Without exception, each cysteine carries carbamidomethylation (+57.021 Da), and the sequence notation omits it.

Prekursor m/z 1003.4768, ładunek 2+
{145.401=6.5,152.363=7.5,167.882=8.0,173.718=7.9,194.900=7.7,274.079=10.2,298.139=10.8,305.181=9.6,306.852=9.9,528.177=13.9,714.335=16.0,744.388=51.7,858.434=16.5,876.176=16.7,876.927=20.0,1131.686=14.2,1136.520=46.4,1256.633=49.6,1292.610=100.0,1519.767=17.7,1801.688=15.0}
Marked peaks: 305.181 [y3]; 744.388 [y7]; 858.434 [y8]; 1136.520 [y10]; 1292.610 [y12]; 1519.767 [y14]; 714.335 [b7]; 298.139 [b3-H2O]
ID: DTVGNNIGVYDNPNDLSAK (0.90)
Modified residues: none
Explained intensity: 59%
Cleavages seen: 6 of 18
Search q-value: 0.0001
Protein's organism: Escherichia coli
Precursor neutral mass: 2004.939 Da

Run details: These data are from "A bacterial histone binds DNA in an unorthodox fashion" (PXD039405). Sample conditions: organism: Bdellovibrio bacteriovorus; material: cells; extract: whole cell extract; method: Q Exactive, HCD, 120 min gradient. Proteins were proteolysed with trypsin. Fragment ions were generated by HCD.